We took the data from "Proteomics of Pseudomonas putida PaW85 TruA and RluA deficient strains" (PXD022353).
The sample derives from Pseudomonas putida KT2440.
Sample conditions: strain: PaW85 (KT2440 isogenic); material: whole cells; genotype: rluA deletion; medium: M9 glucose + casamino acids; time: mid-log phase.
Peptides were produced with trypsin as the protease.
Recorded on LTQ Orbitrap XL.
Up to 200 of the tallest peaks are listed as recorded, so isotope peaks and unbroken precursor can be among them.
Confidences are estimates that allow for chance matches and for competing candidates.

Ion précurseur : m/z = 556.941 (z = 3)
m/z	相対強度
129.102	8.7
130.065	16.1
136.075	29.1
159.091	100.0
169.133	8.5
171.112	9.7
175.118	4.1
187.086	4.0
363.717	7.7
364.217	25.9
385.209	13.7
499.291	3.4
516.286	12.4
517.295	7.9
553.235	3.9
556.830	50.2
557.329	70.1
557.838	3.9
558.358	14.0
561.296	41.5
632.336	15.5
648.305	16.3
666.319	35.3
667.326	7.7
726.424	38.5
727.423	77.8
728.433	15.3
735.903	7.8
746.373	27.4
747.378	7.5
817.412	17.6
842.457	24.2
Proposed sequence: HAEAGSLWANAGEISR (highly likely, 90%)
Monoisotopic mass: 1667.8016 Da
Share of listed intensity explained: 38%
Bonds covered: 7 of 15
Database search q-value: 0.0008
Observed mass: 1667.801 Da
Residues the ladder does not order: H1-S6, G12-S15
Fragment assignments: [(175.118, "y1"), (561.296, "y5"), (632.336, "y6"), (746.373, "y7"), (817.412, "y8"), (553.235, "b6"), (666.319, "b7"), (648.305, "b7-18"), (159.091, "Imm-W"), (667.326, "b7 isotope"), (747.378, "y7 isotope")]